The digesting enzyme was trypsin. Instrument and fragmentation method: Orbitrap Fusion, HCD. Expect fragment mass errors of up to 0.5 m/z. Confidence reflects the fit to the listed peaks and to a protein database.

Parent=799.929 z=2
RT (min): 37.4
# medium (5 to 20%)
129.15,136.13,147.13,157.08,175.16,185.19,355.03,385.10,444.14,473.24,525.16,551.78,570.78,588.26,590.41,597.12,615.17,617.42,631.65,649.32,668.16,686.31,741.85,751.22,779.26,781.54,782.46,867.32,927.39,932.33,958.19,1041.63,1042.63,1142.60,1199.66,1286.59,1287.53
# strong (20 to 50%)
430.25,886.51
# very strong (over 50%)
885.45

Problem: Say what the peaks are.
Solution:
157.08,y1-H2O or a2
175.16,y1
185.19,b2
430.25,y4
615.17,b7
867.32,y9-H2O
885.45,y9
886.51,y9 M+1
1041.63,y11
1142.60,y12
1199.66,y13
1286.59,y14
1287.53,y14 M+1

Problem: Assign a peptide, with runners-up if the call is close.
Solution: {"ALQSGTGVPTSGIPSAR": "99%"}